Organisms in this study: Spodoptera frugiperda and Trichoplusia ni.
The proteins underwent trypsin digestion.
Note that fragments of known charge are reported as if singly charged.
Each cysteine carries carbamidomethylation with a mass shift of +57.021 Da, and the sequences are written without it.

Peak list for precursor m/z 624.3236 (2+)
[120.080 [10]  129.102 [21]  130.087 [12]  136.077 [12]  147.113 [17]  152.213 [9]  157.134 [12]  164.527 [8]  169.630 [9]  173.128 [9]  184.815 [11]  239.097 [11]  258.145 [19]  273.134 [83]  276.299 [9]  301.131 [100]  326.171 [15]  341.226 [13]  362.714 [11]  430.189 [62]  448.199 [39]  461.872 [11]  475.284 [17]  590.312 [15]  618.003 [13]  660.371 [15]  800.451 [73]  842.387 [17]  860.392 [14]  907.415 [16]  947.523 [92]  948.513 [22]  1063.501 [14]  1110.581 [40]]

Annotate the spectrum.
{"147.113": "y1 +K", "475.284": "y4 +SIQ", "590.312": "y5 +D", "800.451": "y7 +PI", "947.523": "y8 +F", "1110.581": "y9 +Y", "301.131": "b2 +HY", "448.199": "b3 +F", "860.392": "b7", "129.102": "y1-H2O", "130.087": "y1-NH3", "258.145": "y2-NH3", "430.189": "b3-H2O", "842.387": "b7-H2O", "273.134": "a2", "326.171": "PID internal", "120.080": "immonium F", "136.077": "immonium Y"}

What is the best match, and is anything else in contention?
HYFPIDSIQK
Confidence: almost certain